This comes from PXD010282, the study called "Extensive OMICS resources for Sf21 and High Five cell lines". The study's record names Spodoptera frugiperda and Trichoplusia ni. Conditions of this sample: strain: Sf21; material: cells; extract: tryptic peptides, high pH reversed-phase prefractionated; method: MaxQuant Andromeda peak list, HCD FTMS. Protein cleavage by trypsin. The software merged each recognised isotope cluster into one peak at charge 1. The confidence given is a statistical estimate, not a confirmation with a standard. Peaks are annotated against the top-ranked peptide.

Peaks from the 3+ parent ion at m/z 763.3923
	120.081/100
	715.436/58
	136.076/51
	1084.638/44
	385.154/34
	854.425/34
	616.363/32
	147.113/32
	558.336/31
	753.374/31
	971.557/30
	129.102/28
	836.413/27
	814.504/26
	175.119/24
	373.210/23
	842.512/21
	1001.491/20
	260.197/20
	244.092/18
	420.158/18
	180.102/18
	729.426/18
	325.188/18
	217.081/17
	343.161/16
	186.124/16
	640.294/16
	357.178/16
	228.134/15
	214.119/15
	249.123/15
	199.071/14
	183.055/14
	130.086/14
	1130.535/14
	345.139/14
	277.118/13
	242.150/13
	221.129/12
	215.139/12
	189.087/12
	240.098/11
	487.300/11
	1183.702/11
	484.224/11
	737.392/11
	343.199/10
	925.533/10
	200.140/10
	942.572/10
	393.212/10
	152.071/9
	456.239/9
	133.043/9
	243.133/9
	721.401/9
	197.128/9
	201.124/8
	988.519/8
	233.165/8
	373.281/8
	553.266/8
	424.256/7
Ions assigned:
y1	147.113
y2	260.197
y3	373.281
y5	616.363
y6	715.436
y7	814.504
y8	942.572
b2	186.124
b5	640.294
b6	753.374
b7	854.425
b8	1001.491
b9	1130.535
y1-H2O	129.102
y1-NH3	130.086
y8-NH3	925.533
b7-H2O	836.413
VNE internal	343.161
SEQ internal	345.139
EQV internal	357.178
immonium F	120.081
immonium C(cam)	133.043
Proposed sequence: KGFC[+57.0215]FITFESEQVVNELLK
ID confidence: 99%
Modifications: carbamidomethylation on C4
Explained intensity: 45%
Observed mass: 2287.155 Da
Order taken from the database: K1-G2, F3-F5, S10-E11, N15-E16